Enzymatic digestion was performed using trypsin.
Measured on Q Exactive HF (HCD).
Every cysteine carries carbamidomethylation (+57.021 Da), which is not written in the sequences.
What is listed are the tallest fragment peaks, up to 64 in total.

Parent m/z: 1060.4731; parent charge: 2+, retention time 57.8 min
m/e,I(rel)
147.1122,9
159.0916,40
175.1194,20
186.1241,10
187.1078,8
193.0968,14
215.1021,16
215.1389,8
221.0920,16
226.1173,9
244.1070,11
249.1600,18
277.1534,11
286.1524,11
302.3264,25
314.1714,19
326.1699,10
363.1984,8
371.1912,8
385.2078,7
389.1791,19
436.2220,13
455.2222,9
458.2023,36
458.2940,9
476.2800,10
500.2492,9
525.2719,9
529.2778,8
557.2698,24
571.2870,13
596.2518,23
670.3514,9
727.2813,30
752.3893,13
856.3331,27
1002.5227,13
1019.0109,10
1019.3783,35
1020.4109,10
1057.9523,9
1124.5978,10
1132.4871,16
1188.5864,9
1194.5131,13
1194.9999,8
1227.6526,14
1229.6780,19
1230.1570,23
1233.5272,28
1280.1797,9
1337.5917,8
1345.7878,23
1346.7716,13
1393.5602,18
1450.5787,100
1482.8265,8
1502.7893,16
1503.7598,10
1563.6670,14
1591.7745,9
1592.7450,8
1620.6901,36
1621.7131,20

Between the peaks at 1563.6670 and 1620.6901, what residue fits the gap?
Gap 57.0231: glycine (G), residue mass 57.0215.

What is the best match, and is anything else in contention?
VDVWGIGCTLYEMCTGMK
Confidence: 99%

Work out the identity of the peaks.
ion	m/z
y1	147.1122
y4	436.2220
y5	596.2518
y7	856.3331
y9	1132.4871
y10	1233.5272
y11	1393.5602
y12	1450.5787
y13	1563.6670
y14	1620.6901
b2	215.1021
b3	314.1714
b4	500.2492
b5	557.2698
b6	670.3514
a2	187.1078
a5	529.2778
internal TL	215.1389
internal WG	244.1070
internal LY-CO	249.1600
internal LY	277.1534
internal VW	286.1524
internal DVWG	458.2023
W immonium	159.0916

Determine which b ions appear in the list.
b2, b3, b4, b5 and b6.

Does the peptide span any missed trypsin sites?
Count: 0.